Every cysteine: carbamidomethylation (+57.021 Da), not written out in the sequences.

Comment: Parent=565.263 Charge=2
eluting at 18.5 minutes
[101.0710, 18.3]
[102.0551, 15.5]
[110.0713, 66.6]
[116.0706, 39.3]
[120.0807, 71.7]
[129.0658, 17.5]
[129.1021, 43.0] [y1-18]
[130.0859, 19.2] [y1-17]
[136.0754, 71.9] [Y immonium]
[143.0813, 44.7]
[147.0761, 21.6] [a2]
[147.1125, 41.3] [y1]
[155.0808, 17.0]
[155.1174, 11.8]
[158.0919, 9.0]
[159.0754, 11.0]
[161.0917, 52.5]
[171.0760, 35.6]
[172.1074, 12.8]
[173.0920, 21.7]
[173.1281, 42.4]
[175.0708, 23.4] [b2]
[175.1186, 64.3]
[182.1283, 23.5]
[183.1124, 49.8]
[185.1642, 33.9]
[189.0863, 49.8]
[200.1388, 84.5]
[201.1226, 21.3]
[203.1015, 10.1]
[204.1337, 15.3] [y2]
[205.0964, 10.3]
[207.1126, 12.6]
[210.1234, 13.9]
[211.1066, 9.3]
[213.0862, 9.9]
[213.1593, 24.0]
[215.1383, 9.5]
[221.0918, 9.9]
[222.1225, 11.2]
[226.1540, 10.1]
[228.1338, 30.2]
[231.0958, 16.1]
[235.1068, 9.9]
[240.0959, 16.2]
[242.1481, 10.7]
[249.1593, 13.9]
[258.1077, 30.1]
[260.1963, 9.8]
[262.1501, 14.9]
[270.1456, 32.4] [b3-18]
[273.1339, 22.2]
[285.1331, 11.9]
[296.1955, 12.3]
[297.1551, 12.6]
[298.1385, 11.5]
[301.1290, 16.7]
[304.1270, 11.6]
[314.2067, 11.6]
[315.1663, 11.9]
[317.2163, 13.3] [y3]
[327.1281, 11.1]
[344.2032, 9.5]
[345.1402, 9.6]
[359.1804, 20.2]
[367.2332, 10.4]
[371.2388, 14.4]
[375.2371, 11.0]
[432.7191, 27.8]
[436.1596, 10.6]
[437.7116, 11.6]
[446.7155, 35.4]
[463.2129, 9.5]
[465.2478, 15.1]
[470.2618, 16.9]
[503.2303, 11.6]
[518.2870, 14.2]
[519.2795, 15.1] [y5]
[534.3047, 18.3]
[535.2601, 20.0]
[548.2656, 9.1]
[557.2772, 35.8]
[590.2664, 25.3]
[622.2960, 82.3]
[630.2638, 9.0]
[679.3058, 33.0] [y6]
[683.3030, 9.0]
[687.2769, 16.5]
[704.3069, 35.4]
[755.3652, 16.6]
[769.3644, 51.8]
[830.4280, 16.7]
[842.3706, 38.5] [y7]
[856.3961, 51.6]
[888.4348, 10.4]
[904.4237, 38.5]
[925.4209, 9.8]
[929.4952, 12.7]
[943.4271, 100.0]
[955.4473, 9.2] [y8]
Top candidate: SSLYCSDIGK
P(correct): 90%
Alternative assignments: none found
Mods: only the fixed ones | Molecular formula: C47H76N12O18S | Calculated monoisotopic mass: 1128.5121 Da | Bond coverage: 7 of 9 | Source protein: 2-oxoadipate dehydrogenase complex component E1 (DHTKD1, Q96HY7) | Residues: 379-388 | Organism: Homo sapiens

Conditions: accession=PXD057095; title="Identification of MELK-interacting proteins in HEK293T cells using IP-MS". Source species: Homo sapiens. The study looks for actin-binding proteins that interact with the kinase MELK, which supports coronavirus infection by stabilising the actin cytoskeleton. HEK293T cells were transfected with FLAG-tagged MELK or an empty vector, and anti-FLAG co-immunoprecipitates were identified by mass spectrometry. The sample: strain: HEK293T; material: cell lysate; extract: anti-FLAG immunoprecipitate, 3×FLAG peptide eluate; time: 48 h after transfection. Digested with trypsin. Instrument: Q Exactive HF, HCD.